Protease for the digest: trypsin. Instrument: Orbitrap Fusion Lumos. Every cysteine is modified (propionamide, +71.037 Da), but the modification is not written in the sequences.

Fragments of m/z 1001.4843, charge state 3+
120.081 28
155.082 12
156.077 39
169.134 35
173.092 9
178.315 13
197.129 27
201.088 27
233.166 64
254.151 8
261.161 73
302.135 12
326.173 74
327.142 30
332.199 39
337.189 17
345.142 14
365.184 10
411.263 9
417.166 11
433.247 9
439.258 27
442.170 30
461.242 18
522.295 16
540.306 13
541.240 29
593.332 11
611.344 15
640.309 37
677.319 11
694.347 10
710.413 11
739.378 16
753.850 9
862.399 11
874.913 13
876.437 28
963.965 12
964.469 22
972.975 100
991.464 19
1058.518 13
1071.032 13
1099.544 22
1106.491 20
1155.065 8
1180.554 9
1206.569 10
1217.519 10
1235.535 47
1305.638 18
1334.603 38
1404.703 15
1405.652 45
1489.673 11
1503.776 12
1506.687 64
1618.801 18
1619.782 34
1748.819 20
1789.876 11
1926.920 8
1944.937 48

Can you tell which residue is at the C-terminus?
Histidine (H)

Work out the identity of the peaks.
ion	m/z
immonium F	120.081
int GP	155.082
y1	156.077
int PV-CO	169.134
int TA	173.092
int PV	197.129
int AE	201.088
a2	233.166
int GPV	254.151
b2	261.161
int AET	302.135
int PVE	326.173
y3	327.142
b3	332.199
int TDQ	345.142
int AETD	417.166
a4	433.247
int PVEI	439.258
y4	442.170
b4	461.242
int PVPVE	522.295
int PVEIT	540.306
y5	541.240
int PVEITA	611.344
y6	640.309
b6	677.319
y7	739.378
y14(2+)	753.850
b8	862.399
y16(2+)	874.913
y8	876.437
y18-H2O(2+)	963.965
y18-NH3(2+)	964.469
y18(2+)	972.975
y9	991.464
b10	1058.518
y20(2+)	1071.032
y21(2+)	1099.544
y10	1106.491
y22-NH3(2+)	1155.065
y11-H2O	1217.519
y11	1235.535
y12	1334.603
y13	1405.652
y14-NH3	1489.673
y14	1506.687
y15	1619.782
y16	1748.819
y18-H2O	1926.920
y18	1944.937

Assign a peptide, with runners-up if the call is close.
FLAETDQGPVPVEITAVEDDHVVVDGNH
Estimated confidence: near certain, 99%